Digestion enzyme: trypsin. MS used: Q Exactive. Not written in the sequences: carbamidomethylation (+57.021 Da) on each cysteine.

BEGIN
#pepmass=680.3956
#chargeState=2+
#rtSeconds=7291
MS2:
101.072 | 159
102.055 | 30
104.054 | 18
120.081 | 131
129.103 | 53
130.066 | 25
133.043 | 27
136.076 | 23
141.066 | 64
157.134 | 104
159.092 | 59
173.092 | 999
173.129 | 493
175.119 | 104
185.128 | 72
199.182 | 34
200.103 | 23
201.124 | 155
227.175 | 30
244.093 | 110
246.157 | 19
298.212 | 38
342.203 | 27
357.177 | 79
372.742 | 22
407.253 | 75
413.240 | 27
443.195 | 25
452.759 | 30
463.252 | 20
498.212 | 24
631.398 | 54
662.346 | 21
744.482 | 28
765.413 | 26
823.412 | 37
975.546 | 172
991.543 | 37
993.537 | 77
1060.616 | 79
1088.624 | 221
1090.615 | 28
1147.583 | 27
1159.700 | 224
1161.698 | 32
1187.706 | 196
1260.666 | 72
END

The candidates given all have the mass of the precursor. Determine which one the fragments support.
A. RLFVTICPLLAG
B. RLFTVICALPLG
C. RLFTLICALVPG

Option C.

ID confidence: very high
Ions assigned:
173.092 → y2
1090.615 → y10
631.398 → b5
744.482 → b6
372.742 → b6++
452.759 → b7++
975.546 → b8
1088.624 → b9
1187.706 → b10
1159.700 → a10
157.134 → internal AL-CO
185.128 → internal AL
199.182 → internal LI-CO
227.175 → internal LI
120.081 → imm(F)
133.043 → imm(C(cam))